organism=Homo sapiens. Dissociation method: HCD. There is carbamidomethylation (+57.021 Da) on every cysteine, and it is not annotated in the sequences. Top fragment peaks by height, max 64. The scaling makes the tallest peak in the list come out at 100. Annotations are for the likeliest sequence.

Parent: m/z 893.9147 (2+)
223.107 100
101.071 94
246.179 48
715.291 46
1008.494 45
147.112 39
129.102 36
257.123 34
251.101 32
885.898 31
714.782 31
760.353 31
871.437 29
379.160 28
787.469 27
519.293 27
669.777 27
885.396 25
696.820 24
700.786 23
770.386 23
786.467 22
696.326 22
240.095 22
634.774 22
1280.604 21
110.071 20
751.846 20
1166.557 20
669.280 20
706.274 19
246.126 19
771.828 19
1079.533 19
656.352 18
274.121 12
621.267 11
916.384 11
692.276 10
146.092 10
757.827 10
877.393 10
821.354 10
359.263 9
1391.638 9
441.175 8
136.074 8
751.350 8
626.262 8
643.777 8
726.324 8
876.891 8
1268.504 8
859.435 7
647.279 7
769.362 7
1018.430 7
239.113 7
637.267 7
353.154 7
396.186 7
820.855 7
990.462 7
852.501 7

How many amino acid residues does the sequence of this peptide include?
Its length is 15 residues.

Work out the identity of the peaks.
{"147.112": "y1", "246.179": "y2", "359.263": "y3", "519.293": "y4", "656.352": "y5", "770.386": "y6", "871.437": "y7", "1008.494": "y8", "1079.533": "y9", "1166.557": "y10", "1280.604": "y11", "251.101": "b2", "379.160": "b3", "621.267": "b5", "916.384": "b8", "634.774": "b11^2", "714.782": "b12^2", "820.855": "b14^2", "129.102": "y1-18", "1391.638": "y12-17", "696.326": "y12-17^2", "760.353": "y13-17^2", "626.262": "b11-17^2", "706.274": "b12-17^2", "223.107": "a2", "885.396": "prec-17^2", "239.113": "int(HT)", "246.126": "int(CI-28)", "257.123": "int(QQ)", "274.121": "int(CI)", "353.154": "int(HTN)", "101.071": "immonium Q", "110.071": "immonium H", "136.074": "immonium Y", "821.354": "b14^2 isotope", "885.898": "prec-17^2 isotope"}

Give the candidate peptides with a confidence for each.
SYQQNSAHTNHCIVK
ID confidence: confident, 99%